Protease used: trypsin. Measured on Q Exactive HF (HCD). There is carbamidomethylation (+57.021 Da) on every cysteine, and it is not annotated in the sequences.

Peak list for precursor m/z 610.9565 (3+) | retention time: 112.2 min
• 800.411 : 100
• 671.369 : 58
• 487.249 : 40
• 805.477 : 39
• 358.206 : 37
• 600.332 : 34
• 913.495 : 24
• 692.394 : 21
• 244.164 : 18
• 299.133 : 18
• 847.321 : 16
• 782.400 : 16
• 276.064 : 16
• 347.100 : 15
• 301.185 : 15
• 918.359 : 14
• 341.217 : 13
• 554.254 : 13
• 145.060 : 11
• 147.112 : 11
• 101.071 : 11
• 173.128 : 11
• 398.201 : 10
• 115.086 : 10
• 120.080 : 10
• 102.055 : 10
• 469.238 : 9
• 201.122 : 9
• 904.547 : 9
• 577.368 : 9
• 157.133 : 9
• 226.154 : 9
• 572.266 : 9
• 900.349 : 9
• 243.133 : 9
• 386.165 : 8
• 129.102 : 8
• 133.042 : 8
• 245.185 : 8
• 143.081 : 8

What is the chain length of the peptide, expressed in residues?
It contains 18 residues.

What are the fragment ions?
y1	147.112
y2	244.164
y3	301.185
y4	358.206
y5	487.249
y6	600.332
y7	671.369
y8	800.411
y9	913.495
b2	143.081
b4	386.165
b6	572.266
b8	847.321
b9	918.359
y1-H2O	129.102
y2-H2O	226.154
y5-H2O	469.238
y8-H2O	782.400
b6-H2O	554.254
b9-H2O	900.349
a2	115.086
IE internal	243.133
CD internal	276.064
CDA internal	347.100
imm Q	101.071
imm E	102.055
imm C(cam)	133.042

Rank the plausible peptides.
AAQDSVCDAIEAIEGGPK
Confidence in the match: 0.99

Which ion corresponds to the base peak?
It is y8 at m/z 800.411: the last 8 residues (EAIEGGPK), charge 1+.